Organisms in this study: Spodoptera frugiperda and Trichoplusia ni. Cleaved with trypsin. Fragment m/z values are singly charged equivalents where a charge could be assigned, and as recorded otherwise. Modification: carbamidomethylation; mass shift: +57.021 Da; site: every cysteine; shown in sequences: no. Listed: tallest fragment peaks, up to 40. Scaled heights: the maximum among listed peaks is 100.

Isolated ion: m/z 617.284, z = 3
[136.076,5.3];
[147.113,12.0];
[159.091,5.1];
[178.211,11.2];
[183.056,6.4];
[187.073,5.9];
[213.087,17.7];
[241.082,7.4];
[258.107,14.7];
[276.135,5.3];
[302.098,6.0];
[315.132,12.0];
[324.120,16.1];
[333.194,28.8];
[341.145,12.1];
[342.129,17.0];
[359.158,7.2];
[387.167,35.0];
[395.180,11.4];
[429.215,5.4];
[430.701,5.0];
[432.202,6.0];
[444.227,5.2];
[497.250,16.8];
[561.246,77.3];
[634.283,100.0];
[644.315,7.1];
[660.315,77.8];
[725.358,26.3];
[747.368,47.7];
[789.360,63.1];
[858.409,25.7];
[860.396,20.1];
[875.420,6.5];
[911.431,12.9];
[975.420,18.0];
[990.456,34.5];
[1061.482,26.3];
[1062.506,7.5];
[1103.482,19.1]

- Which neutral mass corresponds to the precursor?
  Applying (m/z − 1.00728) × 3 yields 1848.830 Da.

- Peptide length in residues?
  16 residues long.

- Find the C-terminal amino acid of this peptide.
  Lysine, written K.

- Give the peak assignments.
  y1 +K at 147.113, y2 +W at 333.194, y5 +GDE at 634.283, y6 +L at 747.368, y7 +Q at 875.420, y8 +D at 990.456, y9 +A at 1061.482, b4 at 432.202, b5 +E at 561.246, b6 +V at 660.315, b7 +E at 789.360, b7++ at 395.180, b8 +A at 860.396, b8++ at 430.701, b9 +D at 975.420, b10 +Q at 1103.482, y3-H2O at 444.227, y7-NH3 at 858.409, y7-H2O++ at 429.215, b5-CH4SO at 497.250, b7-CH4SO at 725.358, int(AD) at 187.073, int(GAE) at 258.107, int(GDE) at 302.098, int(ADQ) at 315.132, immonium W at 159.091

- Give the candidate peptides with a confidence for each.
  1. RM(+15.99)GAEVEADQLGDEWK, probability 99%

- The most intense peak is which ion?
  The peak at m/z 634.283 belongs to y5, i.e. the last 5 residues (GDEWK), charge 1+.